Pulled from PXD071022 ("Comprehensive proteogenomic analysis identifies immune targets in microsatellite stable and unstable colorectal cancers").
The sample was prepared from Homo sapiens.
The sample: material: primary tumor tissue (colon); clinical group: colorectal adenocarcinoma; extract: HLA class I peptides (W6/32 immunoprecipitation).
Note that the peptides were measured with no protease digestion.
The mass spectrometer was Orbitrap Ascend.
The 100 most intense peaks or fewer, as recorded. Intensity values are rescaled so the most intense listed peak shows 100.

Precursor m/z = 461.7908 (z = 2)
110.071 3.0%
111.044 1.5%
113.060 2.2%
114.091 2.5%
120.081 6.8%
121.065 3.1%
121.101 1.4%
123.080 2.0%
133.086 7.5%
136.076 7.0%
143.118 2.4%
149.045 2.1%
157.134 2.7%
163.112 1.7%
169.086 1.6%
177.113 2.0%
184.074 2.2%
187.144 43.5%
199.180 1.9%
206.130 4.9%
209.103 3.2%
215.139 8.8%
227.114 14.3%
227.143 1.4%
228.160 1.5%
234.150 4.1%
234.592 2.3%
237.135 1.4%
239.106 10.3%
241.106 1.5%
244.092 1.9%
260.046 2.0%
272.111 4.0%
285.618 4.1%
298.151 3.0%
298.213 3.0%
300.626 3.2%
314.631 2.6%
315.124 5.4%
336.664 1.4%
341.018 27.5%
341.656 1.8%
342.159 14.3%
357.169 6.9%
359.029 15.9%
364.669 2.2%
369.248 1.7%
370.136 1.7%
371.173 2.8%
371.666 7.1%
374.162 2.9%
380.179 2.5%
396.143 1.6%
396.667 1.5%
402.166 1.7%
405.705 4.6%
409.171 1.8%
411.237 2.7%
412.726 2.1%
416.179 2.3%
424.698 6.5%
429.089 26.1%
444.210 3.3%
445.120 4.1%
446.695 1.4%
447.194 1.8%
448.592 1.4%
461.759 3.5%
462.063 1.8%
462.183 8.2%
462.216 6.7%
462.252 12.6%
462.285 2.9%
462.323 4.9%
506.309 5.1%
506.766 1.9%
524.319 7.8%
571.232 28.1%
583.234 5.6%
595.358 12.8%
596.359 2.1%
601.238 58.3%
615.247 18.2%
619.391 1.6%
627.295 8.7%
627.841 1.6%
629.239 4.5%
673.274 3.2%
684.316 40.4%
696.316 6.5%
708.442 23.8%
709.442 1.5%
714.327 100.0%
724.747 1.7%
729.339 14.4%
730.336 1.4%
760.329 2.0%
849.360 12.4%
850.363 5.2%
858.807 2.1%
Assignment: TLIALLAHA
How sure: 0.99
Formula: C43H75N11O11
Theoretical neutral mass: 921.5648 Da
Mass error: +2.5 ppm
Bond coverage: 6 of 8
Observed mass: 921.567 Da
Assignments: 110.071 [H immonium], 187.144 [a(2)], 209.103 [y(2)-H2O], 215.139 [b(2)], 227.114 [y(2)], 298.151 [y(3)], 411.237 [y(4)], 524.319 [y(5)], 595.358 [y(6)], 596.359 [y(6)+i], 708.442 [y(7)], 709.442 [y(7)+i]